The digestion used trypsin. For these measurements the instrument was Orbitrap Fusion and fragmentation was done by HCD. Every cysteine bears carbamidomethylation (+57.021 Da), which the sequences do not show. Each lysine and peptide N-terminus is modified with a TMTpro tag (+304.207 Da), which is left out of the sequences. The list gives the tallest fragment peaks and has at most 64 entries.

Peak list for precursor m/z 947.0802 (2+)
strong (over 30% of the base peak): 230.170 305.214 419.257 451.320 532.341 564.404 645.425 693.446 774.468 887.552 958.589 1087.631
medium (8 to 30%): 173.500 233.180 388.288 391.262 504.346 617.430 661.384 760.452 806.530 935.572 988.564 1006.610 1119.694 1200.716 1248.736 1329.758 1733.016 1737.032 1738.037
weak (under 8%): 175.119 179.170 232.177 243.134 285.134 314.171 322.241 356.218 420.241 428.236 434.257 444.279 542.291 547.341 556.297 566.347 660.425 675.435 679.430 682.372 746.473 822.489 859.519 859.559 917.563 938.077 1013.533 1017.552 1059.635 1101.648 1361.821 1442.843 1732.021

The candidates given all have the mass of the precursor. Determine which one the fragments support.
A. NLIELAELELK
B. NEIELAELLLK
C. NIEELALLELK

A

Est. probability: 0.99
Fragment assignments: 243.13 internal IE | 305.21 whole tag | 314.17 internal ELA | 356.22 internal LIE | 391.26 a_1 | 419.26 b_1 | 451.32 y_1 | 504.35 a_2 | 532.34 b_2 | 564.40 y_2 | 617.43 a_3 | 645.43 b_3 | 675.44 y_3-H2O | 693.45 y_3 | 746.47 a_4 | 774.47 b_4 | 806.53 y_4 | 859.56 a_5 | 887.55 b_5 | 917.56 y_5-H2O | 935.57 y_5 | 938.08 prec-H2O²⁺ | 958.59 b_6 | 1006.61 y_6 | 1059.64 a_7 | 1087.63 b_7 | 1119.69 y_7 | 1200.72 b_8 | 1248.74 y_8 | 1329.76 b_9 | 1361.82 y_9 | 1442.84 b_10